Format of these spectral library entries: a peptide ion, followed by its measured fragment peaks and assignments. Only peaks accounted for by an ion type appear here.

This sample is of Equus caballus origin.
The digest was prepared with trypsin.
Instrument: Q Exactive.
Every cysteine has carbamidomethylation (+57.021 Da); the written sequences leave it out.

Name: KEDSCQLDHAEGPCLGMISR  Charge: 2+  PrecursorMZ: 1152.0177
- 175.119/46.2 y1
- 262.151/25.1 y2
- 563.298/37.5 y5
- 933.468/28.2 y8
- 965.933/24.9 y17^2+
- 976.406/62.5 b8
- 990.486/100.0 y9
- 1119.535/57.7 y10
- 1143.005/40.1 p-H2O^2+
- 1190.572/69.6 y11
- 1327.631/93.5 y12
- 1442.645/49.9 y13
Probability: 99%

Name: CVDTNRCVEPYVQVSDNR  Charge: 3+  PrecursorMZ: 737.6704
- 102.055/5.1 imm(E)
- 133.043/26.0 a1
- 136.076/34.8 imm(Y)
- 175.119/21.6 y1
- 228.134/10.8 int. VQ
- 232.112/100.0 a2
- 233.129/42.4 int. PY-CO
- 260.107/18.9 b2
- 261.123/37.6 int. PY
- 272.136/12.5 y2-NH3
- 289.162/85.6 y2
- 360.192/5.5 int. PYV
- 453.681/9.3 b7^2+
- 491.222/24.1 y4
- 590.289/26.3 y5
- 701.322/14.1 y6-NH3
- 718.347/49.3 y6
- 817.419/38.8 y7
- 980.483/11.6 y8
- 1077.534/34.7 y9
- 1106.475/15.6 a9
- 1134.469/30.7 b9
Probability: 99%

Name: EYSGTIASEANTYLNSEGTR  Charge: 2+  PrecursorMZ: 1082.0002
- 136.076/32.9 imm(Y)
- 175.119/26.1 y1
- 228.098/27.3 int. SGT-H2O
- 246.109/10.4 int. SGT
- 265.119/44.2 a2
- 333.189/37.9 y3
- 362.134/20.2 b3-H2O
- 520.206/44.2 b5-H2O
- 549.264/24.2 y5
- 663.307/34.3 y6
- 776.389/18.6 y7
- 939.456/34.9 y8
- 1040.500/19.5 y9
- 1154.542/28.8 y10
- 1225.583/64.6 y11
- 1354.627/31.4 y12
- 1441.661/96.0 y13
- 1512.696/100.0 y14
- 1625.768/29.5 y15
Probability: 99%

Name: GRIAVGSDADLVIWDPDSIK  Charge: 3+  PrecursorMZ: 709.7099
- 129.103/21.7 y1-H2O
- 130.086/6.9 y1-NH3
- 147.113/19.2 y1
- 159.092/40.2 imm(W)
- 171.113/3.7 int. AV
- 185.166/11.2 int. LV-CO
- 187.071/6.5 int. DA
- 201.124/10.1 int. SI
- 213.088/13.7 int. DP
- 213.160/8.0 int. LV
- 229.119/8.8 int. DL
- 260.197/5.9 y2
- 282.109/7.9 int. PDS-H2O
- 300.120/19.2 int. PDS
- 328.188/6.0 int. DLV
- 347.229/23.4 y3
- 398.251/7.6 b4
- 413.203/9.4 int. PDSI
- 497.319/14.5 b5
- 559.310/93.9 y5
- 674.337/22.8 y6
- 756.400/24.1 b8
- 860.415/33.4 y7
- 942.465/100.0 b10
- 973.500/32.0 y8
- 1055.550/33.9 b11
- 1126.622/13.6 a12
- 1154.620/24.3 b12
Probability: 99%